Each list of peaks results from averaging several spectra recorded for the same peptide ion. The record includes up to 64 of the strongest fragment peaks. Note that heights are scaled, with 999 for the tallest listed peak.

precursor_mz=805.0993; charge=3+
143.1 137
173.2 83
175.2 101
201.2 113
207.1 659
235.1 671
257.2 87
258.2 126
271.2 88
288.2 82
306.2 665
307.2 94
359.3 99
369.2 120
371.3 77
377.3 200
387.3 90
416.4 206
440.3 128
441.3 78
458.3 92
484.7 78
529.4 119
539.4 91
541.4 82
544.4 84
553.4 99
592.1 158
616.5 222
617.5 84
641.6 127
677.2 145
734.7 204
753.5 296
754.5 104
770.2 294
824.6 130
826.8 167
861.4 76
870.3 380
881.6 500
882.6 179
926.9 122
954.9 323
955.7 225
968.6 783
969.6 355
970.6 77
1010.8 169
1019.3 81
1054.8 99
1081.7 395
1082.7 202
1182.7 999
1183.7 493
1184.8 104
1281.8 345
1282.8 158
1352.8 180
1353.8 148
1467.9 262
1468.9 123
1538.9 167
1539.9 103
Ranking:
  SFAAQGLSLADAVTLSGAHSIGLAR, near certain
Modifications: none
Formula: C105H173N31O34
Share of listed intensity explained: 84%
Cleavages seen: 21 of 24
Order not shown by the fragments: S1-F2, G22-A24
Assignments:
175.2 y1
416.4 y4
529.4 y5
616.5 y6
753.5 y7
824.6 y8
881.6 y9
968.6 y10
1081.7 y11
541.4 y11++
1182.7 y12
592.1 y12++
1281.8 y13
641.6 y13++
1352.8 y14
677.2 y14++
1467.9 y15
734.7 y15++
1538.9 y16
770.2 y16++
826.8 y17++
870.3 y18++
926.9 y19++
954.9 y20++
1054.8 y22++
235.1 b2
306.2 b3
377.3 b4
288.2 b3-H2O
544.4 b6-H2O
207.1 a2
359.3 y3 or b4-H2O
1019.3 y21++ or b22-H2O++
617.5 y6 13C
754.5 y7 13C
882.6 y9 13C
969.6 y10 13C
1082.7 y11 13C
1183.7 y12 13C
1282.8 y13 13C
1353.8 y14 13C
1468.9 y15 13C
1539.9 y16 13C

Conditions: Species sampled: Zea mays. The method of fragmentation was HCD. Low-resolution MS/MS; allow 0.5 m/z on fragment masses.